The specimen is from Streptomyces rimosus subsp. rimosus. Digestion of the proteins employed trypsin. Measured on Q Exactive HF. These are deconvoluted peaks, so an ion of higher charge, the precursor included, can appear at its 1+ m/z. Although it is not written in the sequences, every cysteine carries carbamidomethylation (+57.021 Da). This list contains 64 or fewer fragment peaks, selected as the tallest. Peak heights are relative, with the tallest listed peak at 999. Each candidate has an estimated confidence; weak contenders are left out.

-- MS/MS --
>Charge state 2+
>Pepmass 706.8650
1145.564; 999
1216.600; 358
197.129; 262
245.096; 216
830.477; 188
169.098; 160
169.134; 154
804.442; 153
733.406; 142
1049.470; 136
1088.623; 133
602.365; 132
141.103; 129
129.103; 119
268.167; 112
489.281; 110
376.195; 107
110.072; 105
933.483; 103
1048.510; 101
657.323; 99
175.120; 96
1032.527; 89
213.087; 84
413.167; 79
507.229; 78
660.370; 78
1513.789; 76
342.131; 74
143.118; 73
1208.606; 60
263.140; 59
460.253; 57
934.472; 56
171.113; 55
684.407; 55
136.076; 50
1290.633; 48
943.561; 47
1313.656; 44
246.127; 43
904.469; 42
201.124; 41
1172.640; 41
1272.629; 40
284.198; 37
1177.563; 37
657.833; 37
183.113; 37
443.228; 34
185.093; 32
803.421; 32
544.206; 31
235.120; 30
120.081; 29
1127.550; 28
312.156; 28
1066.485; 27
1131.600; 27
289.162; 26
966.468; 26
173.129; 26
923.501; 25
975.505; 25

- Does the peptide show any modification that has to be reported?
  No.

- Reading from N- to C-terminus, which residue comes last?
  Residue: arginine (R).

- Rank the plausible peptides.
  VPAPDEAMLISGGR (99%)

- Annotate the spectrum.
  int PA-CO = 141.103, int PA = 169.098, a2 = 169.134, int IS-CO = 173.129, y1 = 175.120, int IS-H2O = 183.113, int PD-CO = 185.093, b2 = 197.129, int IS = 201.124, int PD = 213.087, b3 = 268.167, y3 = 289.162, int PDE = 342.131, y4 = 376.195, int APDE = 413.167, y5 = 489.281, int PDEAM = 544.206, y6 = 602.365, y7 = 733.406, y8 = 804.442, y9 = 933.483, y10 = 1048.510, y11-H2O = 1127.550, y11 = 1145.564, y12 = 1216.600, y13 = 1313.656

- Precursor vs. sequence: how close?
  The expected m/z is 706.8638, making the error +1.8 ppm.